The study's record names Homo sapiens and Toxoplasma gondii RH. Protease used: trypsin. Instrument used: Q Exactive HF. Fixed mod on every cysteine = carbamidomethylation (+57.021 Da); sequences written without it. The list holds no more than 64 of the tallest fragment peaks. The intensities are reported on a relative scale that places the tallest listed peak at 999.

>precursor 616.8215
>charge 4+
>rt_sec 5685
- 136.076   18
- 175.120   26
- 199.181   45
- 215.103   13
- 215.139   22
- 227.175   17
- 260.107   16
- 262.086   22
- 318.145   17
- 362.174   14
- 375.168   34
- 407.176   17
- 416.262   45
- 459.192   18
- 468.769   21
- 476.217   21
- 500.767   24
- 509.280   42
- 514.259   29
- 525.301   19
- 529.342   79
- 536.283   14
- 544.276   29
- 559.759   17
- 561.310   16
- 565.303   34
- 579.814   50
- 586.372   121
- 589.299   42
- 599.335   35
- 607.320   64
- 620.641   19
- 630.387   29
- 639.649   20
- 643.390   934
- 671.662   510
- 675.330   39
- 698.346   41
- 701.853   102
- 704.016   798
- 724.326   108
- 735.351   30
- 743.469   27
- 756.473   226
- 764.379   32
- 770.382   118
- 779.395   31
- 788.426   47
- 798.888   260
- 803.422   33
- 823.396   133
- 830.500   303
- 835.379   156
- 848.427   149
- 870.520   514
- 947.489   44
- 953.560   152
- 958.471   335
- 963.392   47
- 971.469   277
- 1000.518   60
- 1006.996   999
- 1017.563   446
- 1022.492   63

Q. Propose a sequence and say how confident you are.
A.
  LIGAPPGYVGHDEGGQLTEEIRR (prob. 99%)

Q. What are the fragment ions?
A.
immonium Y: 136.076
y1: 175.120
a2: 199.181
b2: 227.175
internal-PGY: 318.145
y10 2+: 579.814
b12 2+: 589.299
y18 3+: 671.662
y12 2+: 701.853
y19 3+: 704.016
y13 2+: 770.382
y14 2+: 798.888
y6: 803.422
y15 2+: 848.427
y17 2+: 958.471
y18 2+: 1006.996
Likely also present: TLM[Oxidation]NLGGLAVAR (2+), giving b2 215.139, b3 362.174, y4 416.262, b4 476.217, y6 586.372, y7 643.390, y8 756.473, y9 870.520